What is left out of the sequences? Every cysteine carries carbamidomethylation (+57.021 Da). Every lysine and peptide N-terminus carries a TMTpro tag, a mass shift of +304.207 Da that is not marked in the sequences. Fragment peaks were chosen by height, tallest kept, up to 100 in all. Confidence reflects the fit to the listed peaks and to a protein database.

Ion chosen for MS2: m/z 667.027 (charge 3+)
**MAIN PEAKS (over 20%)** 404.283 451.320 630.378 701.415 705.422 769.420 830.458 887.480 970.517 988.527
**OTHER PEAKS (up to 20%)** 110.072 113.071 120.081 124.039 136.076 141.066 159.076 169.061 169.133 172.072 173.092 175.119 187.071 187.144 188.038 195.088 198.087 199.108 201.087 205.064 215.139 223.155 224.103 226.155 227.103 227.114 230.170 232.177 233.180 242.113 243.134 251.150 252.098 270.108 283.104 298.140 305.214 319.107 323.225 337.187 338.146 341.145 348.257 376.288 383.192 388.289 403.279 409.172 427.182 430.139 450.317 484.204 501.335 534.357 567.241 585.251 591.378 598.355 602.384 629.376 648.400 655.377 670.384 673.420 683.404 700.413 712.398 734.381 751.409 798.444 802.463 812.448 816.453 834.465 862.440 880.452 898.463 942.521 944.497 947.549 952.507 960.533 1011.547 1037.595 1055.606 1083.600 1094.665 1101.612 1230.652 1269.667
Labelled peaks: 451.320 (y1 +K), 598.355 (y2 +M(ox)), 655.377 (y3 +G), 712.398 (y4 +G), 769.420 (y5 +G), 898.463 (y6 +E), 1011.547 (y7 +I), 404.283 (b1 +V), 501.335 (b2 +P), 630.378 (b3 +E), 701.415 (b4 +A), 830.458 (b5 +E), 887.480 (b6 +G), 988.527 (b7 +T), 1101.612 (b8 +I), 1230.652 (b9 +E), 534.357 (y2-CH4SO), 591.378 (y3-CH4SO), 648.400 (y4-CH4SO), 705.422 (y5-CH4SO), 834.465 (y6-CH4SO), 880.452 (y6-H2O), 947.549 (y7-CH4SO), 683.404 (b4-H2O), 812.448 (b5-H2O), 970.517 (b7-H2O), 1083.600 (b8-H2O), 1269.667 (b10-H2O), 376.288 (a1), 602.384 (a3), 673.420 (a4), 802.463 (a5), 960.533 (a7), 141.066 (internal GT-H2O), 159.076 (internal GT), 169.061 (internal EG-H2O), 172.072 (internal GGG), 173.092 (internal EA-CO), 187.071 (internal EG), 187.144 (internal TI-CO), 199.108 (internal PE-CO), 201.087 (internal EA), 205.064 (internal GM(ox)), 215.139 (internal TI), 227.103 (internal PE), 243.134 (internal IE), 298.140 (internal PEA), 319.107 (internal GGGM(ox)), 427.182 (internal PEAE), 484.204 (internal PEAEG), 585.251 (internal PEAEGT), 305.214 (intact tag)
Candidate: VPEAEGTIEGGGM(ox)K
Conf.: near certain
Chemical formula: C73[13C]14H145N17[15N]4O29S
Theoretical neutral mass: 1998.0589 Da
Intensity explained: 81%
Bonds covered: 13 of 13
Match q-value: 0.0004
Source protein: Protein AHNAK2 isoform X1 (AHNAK2, A0A9F5IB33)
Observed mass: 1998.059 Da
Order taken from the database: none

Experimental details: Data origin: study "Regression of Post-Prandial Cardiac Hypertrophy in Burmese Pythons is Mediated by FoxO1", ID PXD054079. The sample was sourced from Python bivittatus. Sample details: material: heart ventricle tissue; mixed: pooled feeding timepoints (TMT multiplex). Enzymatic digestion was performed using trypsin. Instrument = Q Exactive HF-X. These are deconvoluted peaks, so an ion of higher charge, the precursor included, can appear at its 1+ m/z.